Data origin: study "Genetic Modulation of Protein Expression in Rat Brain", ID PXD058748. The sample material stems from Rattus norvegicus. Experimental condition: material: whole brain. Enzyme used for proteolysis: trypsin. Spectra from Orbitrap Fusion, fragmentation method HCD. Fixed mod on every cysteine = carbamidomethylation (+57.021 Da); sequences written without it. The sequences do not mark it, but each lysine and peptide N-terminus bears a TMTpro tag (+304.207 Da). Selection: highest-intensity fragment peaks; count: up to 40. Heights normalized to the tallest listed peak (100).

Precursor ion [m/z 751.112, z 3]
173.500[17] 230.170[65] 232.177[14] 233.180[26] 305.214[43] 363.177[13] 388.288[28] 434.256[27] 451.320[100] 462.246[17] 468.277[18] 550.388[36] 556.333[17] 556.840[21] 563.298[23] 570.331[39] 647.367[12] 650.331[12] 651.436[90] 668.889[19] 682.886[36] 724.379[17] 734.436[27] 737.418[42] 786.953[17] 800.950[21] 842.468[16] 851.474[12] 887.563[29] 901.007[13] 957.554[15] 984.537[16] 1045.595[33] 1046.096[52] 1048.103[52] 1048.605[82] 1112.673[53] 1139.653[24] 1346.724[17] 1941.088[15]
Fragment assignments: 451.320: y1 | 550.388: y2 | 651.436: y3 | 887.563: y5 | 1112.673: y8 | 556.840: y8 2+ | 434.256: b1 | 563.298: b2 | 650.331: b3 | 1139.653: b5 | 570.331: b5 2+ | 647.367: b7 2+ | 682.886: b8 2+ | 800.950: b10 2+ | 851.474: b11 2+ | 901.007: b12 2+ | 842.468: b11-H2O 2+ | 363.177: int PGAH | 462.246: int PGAHV | 305.214: whole tag
Putative peptide: EESGKPGAHVTVK (confidence 99%)
PTMs: only the fixed ones
Theoretical neutral mass: 2250.3154 Da
Explained intensity: 52%
Cleavages seen: 9 of 12
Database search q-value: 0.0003
Protein: Heterogeneous nuclear ribonucleoproteins A2/B1 (Hnrnpa2b1, A7VJC2)
Position in protein: 100-112
Taxon: Rattus norvegicus
Measured neutral mass: 2250.314 Da
Order taken from the database: G4-K5, P6-G7, H9-V10